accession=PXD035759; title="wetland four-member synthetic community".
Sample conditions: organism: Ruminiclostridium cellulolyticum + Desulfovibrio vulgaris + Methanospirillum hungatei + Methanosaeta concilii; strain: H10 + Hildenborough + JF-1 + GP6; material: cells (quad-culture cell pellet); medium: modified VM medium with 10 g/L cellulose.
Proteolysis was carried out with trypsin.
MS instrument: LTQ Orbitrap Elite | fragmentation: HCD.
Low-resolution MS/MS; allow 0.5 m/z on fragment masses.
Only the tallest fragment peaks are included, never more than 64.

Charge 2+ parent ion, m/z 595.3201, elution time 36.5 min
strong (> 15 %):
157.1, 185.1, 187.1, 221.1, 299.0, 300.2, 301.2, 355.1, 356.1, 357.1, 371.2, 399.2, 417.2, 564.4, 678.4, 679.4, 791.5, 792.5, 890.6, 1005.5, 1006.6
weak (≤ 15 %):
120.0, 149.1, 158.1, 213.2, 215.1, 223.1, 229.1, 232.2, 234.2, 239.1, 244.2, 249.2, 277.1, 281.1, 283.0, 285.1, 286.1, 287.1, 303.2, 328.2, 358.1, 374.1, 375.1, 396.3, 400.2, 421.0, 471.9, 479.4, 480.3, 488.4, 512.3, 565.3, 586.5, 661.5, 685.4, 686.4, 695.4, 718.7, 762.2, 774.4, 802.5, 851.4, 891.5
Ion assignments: 232.2 (y2) | 303.2 (y3) | 417.2 (y4) | 564.4 (y5) | 678.4 (y6) | 791.5 (y7) | 396.3 (y7 2+) | 890.6 (y8) | 1005.5 (y9) | 185.1 (b2) | 300.2 (b3) | 399.2 (b4) | 512.3 (b5) | 215.1 (y2-NH3) | 774.4 (y7-NH3) | 371.2 (a4) | 157.1 (a2 or y1-H2O) | 586.5 (parent-H2O 2+) | 120.0 (F immonium) | 565.3 (y5 isotope) | 679.4 (y6 isotope) | 792.5 (y7 isotope) | 891.5 (y8 isotope) | 1006.6 (y9 isotope)
Candidate sequences:
#1 ALDVINFNAGR, 0.99
Mods: none
Molecular formula: C52H84N16O16
Calculated mass: 1188.6251 Da
Precursor mass error: +0.4 ppm
Matched intensity: 57%
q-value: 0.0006
Taxon: Ruminiclostridium cellulolyticum
Order not shown by the fragments: A1-L2, G10-R11